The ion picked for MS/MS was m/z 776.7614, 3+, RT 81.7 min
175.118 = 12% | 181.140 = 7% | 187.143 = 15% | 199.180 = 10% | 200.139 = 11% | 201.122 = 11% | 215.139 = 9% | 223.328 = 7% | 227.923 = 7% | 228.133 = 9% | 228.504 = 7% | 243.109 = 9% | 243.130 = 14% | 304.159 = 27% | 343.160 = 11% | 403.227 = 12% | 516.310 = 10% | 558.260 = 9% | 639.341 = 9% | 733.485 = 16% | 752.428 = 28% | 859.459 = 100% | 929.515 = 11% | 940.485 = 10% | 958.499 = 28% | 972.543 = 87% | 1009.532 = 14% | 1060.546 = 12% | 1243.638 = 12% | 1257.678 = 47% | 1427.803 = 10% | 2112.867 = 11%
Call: QVLTAGSLMGLGDIISQQLVER
Reliability: very strong
Formula: C100H174N28O33S; Error: +4.5 ppm; Protein match: Mitochondrial inner membrane protein Mpv17 (MPV17, P39210); Residues: 19-40; Protein's organism: Homo sapiens; Measured neutral mass: 2327.262 Da
Matched peaks: 859.46 = y7, 972.54 = y8, 1257.68 = y11, 752.43 = b8-18, 958.50 = b10, 304.16 = y2, 187.14 = int. LT-28, 403.23 = y3, 1243.64 = b13, 175.12 = y1, 343.16 = int. GLGD, 201.12 = int. SL, 200.14 = a2, 516.31 = y4, 940.49 = b10-18, 1427.80 = y13, 215.14 = int. LT, 639.34 = b7-18, 228.13 = b2

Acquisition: Organism of origin: Homo sapiens. Sample details: strain: HCA2-hTert; material: primary fibroblasts; genotype: wild type; treatment: heavy SILAC labeling (13C6 Arg, 13C6 Lys); time: 4 days of labeling; medium: SILAC MEM with 15% dialyzed FBS; setting: confluent quiescent culture; fraction: 8. Fragmentation technique: HCD.